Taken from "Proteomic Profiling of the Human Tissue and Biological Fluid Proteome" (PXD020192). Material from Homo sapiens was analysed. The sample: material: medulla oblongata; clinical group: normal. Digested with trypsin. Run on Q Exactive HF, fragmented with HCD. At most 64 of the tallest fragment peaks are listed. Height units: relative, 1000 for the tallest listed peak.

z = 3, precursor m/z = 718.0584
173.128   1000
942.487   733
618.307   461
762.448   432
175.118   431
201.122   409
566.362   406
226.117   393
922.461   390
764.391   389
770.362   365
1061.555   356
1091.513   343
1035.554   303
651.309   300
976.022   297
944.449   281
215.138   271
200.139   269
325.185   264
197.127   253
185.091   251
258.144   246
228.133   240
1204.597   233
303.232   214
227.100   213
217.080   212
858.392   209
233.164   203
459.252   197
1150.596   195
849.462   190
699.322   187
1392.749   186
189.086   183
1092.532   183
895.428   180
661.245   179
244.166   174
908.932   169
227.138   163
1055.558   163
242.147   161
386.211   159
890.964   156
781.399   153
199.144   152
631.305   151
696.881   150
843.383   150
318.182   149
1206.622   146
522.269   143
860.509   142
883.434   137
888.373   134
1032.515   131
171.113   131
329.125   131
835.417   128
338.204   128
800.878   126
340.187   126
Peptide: TVGLFLQGGKDWSPTLYIR with an M+1 precursor, 0.90
Modifications: none | Calculated monoisotopic mass: 2150.1524 Da | Explained intensity: 23% | Precursor neutral mass: 2151.153 Da (M+1 peak)
Annotation:
173.128   1000 = a2
942.487   733 = ?
618.307   461 = ?
762.448   432 = y6
175.118   431 = y1
201.122   409 = b2
566.362   406 = ?
226.117   393 = ?
922.461   390 = ?
764.391   389 = ?
770.362   365 = ?
1061.555   356 = ?
1091.513   343 = ?
1035.554   303 = y8
651.309   300 = ?
976.022   297 = y17++
944.449   281 = ?
215.138   271 = ?
200.139   269 = ?
325.185   264 = ?
197.127   253 = ?
185.091   251 = ?
258.144   246 = b3
228.133   240 = ?
1204.597   233 = ?
303.232   214 = ?
227.100   213 = ?
217.080   212 = ?
858.392   209 = ?
233.164   203 = ?
459.252   197 = ?
1150.596   195 = y9
849.462   190 = ?
699.322   187 = ?
1392.749   186 = ?
189.086   183 = ?
1092.532   183 = ?
895.428   180 = ?
661.245   179 = ?
244.166   174 = ?
908.932   169 = ?
227.138   163 = ?
1055.558   163 = ?
242.147   161 = ?
386.211   159 = ?
890.964   156 = y15++
781.399   153 = ?
199.144   152 = ?
631.305   151 = ?
696.881   150 = ?
843.383   150 = ?
318.182   149 = internal-GLF
1206.622   146 = ?
522.269   143 = ?
860.509   142 = ?
883.434   137 = ?
888.373   134 = ?
1032.515   131 = ?
171.113   131 = ?
329.125   131 = ?
835.417   128 = ?
338.204   128 = ?
800.878   126 = ?
340.187   126 = ?